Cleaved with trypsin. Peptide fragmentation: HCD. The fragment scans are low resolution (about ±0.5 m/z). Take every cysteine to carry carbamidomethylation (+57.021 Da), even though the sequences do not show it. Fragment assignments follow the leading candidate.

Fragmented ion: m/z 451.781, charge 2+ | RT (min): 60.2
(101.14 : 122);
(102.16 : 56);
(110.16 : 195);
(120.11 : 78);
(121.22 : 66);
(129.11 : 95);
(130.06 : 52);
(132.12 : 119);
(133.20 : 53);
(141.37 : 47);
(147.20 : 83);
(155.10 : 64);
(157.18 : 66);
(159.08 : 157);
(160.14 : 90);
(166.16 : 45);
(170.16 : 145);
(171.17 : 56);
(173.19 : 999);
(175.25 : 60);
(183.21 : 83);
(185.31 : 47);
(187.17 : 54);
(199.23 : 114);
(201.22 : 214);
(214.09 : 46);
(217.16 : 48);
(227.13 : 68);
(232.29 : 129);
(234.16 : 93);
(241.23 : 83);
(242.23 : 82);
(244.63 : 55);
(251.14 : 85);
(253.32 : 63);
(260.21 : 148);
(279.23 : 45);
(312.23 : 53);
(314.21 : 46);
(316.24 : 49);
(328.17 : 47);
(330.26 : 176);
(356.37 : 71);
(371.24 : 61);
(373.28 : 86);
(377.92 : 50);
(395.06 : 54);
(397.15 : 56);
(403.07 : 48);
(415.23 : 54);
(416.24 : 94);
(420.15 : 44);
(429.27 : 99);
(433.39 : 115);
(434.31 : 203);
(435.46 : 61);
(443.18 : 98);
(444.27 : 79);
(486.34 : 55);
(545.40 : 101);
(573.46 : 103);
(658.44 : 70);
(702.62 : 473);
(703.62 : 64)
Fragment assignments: y1 at 147.20 | y2 at 260.21 | y3 at 373.28 | y4 at 486.34 | y5 at 573.46 | y6 at 702.62 | b2 at 201.22 | b3 at 330.26 | y1-H2O at 129.11 | y3-NH3 at 356.37 | b2-H2O at 183.21 | b3-H2O at 312.23 | a2 at 173.19 | y6 M+1 at 703.62
Putative peptide: TVESILLK (95%)
Elemental formula: C41H75N9O13
Calculated mass: 901.5484 Da
Bond coverage: 6 of 7
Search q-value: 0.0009
Residues whose order the peaks leave open: T1-V2